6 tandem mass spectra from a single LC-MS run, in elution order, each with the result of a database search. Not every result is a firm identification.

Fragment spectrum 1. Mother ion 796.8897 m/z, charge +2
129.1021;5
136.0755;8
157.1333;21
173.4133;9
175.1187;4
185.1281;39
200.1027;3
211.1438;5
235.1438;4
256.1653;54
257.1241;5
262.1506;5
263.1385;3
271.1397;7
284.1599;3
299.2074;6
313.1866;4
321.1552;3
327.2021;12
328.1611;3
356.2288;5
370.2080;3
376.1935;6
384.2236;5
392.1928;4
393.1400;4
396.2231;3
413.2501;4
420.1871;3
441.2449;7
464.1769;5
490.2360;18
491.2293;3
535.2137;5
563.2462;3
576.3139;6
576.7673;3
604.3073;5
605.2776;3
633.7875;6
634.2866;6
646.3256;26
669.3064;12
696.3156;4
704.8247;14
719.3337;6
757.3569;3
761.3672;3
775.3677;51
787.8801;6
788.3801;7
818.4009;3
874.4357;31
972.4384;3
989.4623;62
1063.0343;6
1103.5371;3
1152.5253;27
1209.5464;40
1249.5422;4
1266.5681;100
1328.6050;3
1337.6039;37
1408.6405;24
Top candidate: ALAAGGYDVEK(+27.99)NNSR, probability 0.90
Chemical formula: C66H105N21O25 | Share of listed intensity explained: 91% | From protein: Histone H1.5 (H1-5, P16401)
Explained peaks:
175.12 → y1
262.15 → y2
376.19 → y3
490.24 → y4
646.33 → y5
775.37 → y6
874.44 → y7
989.46 → y8
1152.53 → y9
576.77 → y9²⁺
1209.55 → y10
605.28 → y10²⁺
1266.57 → y11
633.79 → y11²⁺
1337.60 → y12
669.31 → y12²⁺
1408.64 → y13
704.82 → y13²⁺
761.37 → y14²⁺
185.13 → b2
256.17 → b3
327.20 → b4
384.22 → b5
441.24 → b6
604.31 → b7
719.33 → b8
818.40 → b9
1103.54 → b11
757.36 → y6-H2O
972.44 → y8-NH3
1249.54 → y11-NH3
696.32 → y13-NH3²⁺
157.13 → a2
299.21 → a4
356.23 → a5
413.25 → a6
576.31 → a7
787.88 → prec-H2O²⁺
200.10 → internal AAG
257.12 → internal AAGG
271.14 → internal K(+27.99)N
313.19 → internal LAAG
393.14 → internal GGYD
136.08 → imm. Y
634.29 → y11²⁺+i
788.38 → prec-H2O²⁺+i

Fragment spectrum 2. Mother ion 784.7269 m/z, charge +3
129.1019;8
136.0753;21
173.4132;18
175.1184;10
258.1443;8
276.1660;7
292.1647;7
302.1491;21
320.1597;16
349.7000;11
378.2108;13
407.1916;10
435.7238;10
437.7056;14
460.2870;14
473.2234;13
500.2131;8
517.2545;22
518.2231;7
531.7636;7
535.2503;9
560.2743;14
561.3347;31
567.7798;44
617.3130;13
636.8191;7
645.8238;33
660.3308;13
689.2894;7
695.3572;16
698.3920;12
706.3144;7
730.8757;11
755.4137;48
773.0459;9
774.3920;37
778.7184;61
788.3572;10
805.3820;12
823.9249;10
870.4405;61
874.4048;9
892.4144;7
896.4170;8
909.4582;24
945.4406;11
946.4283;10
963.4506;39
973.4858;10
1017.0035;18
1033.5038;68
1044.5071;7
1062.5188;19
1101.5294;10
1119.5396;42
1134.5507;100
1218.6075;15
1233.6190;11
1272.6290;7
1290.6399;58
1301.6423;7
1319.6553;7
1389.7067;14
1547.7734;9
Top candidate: not identified

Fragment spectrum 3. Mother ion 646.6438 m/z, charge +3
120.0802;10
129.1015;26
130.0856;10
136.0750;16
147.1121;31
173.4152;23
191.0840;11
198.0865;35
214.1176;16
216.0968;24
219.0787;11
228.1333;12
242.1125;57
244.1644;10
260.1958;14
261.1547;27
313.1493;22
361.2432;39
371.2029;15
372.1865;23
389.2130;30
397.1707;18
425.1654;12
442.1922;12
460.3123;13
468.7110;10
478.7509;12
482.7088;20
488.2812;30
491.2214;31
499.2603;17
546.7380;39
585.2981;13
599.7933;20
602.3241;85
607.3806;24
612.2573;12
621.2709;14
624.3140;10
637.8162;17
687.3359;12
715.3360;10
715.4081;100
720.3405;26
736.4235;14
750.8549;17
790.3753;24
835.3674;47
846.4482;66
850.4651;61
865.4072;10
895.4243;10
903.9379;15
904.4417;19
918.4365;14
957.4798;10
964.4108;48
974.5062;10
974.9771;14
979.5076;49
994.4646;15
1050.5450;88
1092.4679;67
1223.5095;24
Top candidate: MSMK(+14.02)EVDEQMLNVQNK, probability 0.75; else MSMKE(+14.02)VDEQMLNVQNK, probability 0.10
Explained peaks (top candidate):
147.11 → y1
261.15 → y2
389.21 → y3
488.28 → y4
602.32 → y5
715.41 → y6
846.45 → y7
974.51 → y8
903.94 → y15²⁺
219.08 → b2
621.27 → b5
720.34 → b6
835.37 → b7
964.41 → b8
482.71 → b8²⁺
1092.47 → b9
546.74 → b9²⁺
1223.51 → b10
612.26 → b10²⁺
129.10 → y1-H2O
130.09 → y1-NH3
371.20 → y3-H2O
372.19 → y3-NH3
585.30 → y5-NH3
957.48 → y8-NH3
715.34 → y12-NH3²⁺
895.42 → y15-NH3²⁺
191.08 → a2
214.12 → internal NV
228.13 → internal LN
904.44 → y15²⁺+i

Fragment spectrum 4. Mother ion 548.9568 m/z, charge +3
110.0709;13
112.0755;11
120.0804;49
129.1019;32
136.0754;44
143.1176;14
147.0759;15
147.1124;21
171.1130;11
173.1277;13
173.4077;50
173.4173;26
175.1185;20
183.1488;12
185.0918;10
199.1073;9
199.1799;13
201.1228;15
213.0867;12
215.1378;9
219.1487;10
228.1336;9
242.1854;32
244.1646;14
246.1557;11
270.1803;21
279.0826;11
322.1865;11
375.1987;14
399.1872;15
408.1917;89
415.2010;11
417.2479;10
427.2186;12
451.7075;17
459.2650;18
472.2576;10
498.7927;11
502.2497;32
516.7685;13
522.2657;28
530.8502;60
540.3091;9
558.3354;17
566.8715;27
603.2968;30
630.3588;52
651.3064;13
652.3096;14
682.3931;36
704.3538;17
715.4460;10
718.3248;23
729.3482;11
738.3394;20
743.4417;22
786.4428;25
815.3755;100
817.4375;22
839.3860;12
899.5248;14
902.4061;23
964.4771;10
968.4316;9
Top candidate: K(+27.99)IFVGGLSPDTPEEK, probability 0.85
Chemical formula: C74H117N17O25 | Share of listed intensity explained: 49% | From protein: Heterogeneous nuclear ribonucleoprotein D0 (HNRNPD, Q14103)
Explained peaks:
147.11 → y1
502.25 → y4
603.30 → y5
718.32 → y6
815.38 → y7
408.19 → y7²⁺
902.41 → y8
451.71 → y8²⁺
270.18 → b2
417.25 → b3
630.36 → b6
743.44 → b7
399.19 → y7-H2O²⁺
129.10 → a1
242.19 → a2
715.45 → a7
143.12 → internal GL-CO
171.11 → internal GL
173.13 → internal LS-CO
185.09 → internal SP
199.11 → internal TP
201.12 → internal LS
213.09 → internal PD
228.13 → internal GGL
120.08 → imm. F

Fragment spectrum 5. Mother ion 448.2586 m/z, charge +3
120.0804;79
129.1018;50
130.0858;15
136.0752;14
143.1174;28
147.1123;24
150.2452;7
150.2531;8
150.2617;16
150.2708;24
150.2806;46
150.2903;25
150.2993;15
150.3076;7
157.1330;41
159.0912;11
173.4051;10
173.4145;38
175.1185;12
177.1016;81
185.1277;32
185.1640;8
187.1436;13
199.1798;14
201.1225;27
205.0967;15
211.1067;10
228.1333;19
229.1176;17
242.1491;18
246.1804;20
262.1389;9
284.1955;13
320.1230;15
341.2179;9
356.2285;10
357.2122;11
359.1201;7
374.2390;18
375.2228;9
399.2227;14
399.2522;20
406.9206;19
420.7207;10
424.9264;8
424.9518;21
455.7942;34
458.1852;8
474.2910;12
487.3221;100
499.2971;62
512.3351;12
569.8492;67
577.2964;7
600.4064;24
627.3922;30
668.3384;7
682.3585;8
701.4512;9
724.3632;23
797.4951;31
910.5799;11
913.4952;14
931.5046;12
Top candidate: ALVQN(+0.98)DTLLQVK, probability 0.95
Chemical formula: C59H103N15O20 | Share of listed intensity explained: 30% | From protein: Histone H1.10 (H1-10, Q92522)
Explained peaks:
147.11 → y1
246.18 → y2
374.24 → y3
487.32 → y4
600.41 → y5
701.45 → y6
931.50 → y8
185.13 → b2
284.20 → b3
129.10 → y1-H2O
130.09 → y1-NH3
356.23 → y3-H2O
357.21 → y3-NH3
913.50 → y8-H2O
157.13 → a2
341.22 → internal LVQ
359.12 → internal QN(+0.98)D
458.19 → internal VQN(+0.98)D

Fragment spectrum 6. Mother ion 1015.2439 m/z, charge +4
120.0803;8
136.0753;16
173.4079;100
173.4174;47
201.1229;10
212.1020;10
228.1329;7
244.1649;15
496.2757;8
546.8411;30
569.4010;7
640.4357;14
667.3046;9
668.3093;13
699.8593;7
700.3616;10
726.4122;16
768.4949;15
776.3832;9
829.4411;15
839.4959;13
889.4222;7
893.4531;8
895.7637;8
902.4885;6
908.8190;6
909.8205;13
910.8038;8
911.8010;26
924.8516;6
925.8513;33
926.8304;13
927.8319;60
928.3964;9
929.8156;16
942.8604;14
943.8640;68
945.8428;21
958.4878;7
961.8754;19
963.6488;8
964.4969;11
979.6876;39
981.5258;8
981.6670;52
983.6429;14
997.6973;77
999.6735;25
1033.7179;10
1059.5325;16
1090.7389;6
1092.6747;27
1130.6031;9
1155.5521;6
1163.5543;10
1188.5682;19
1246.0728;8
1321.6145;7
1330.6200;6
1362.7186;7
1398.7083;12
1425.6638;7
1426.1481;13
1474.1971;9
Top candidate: YSDLTTLVAFPSSSVYPTKDEENN(+0.98)PLETEYGLSVYK, probability 0.20; else YSDLTTLVAFPSSSVYPTKDEENNPLETEYGLSVYK at M+1, probability 0.20; else YSDLTTLVAFPSSSVYPTKDEEN(+0.98)NPLETEYGLSVYK, probability 0.15
Explained peaks (top candidate):
496.28 → y4
829.44 → y7
958.49 → y8
1059.53 → y9
1188.57 → y10
1398.71 → y12
699.86 → y12²⁺
776.38 → y20³⁺
1425.66 → y25²⁺
1474.20 → y26²⁺
893.45 → b8
964.50 → b9
1330.62 → b24²⁺
1155.55 → y20-NH3²⁺
1321.61 → b24-H2O²⁺
120.08 → imm. F
136.08 → imm. Y
700.36 → y12²⁺+i

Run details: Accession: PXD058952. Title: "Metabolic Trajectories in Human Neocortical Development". Origin (species): Homo sapiens. Peptides were generated by digestion with trypsin. Spectra from Orbitrap Fusion, fragmentation method HCD.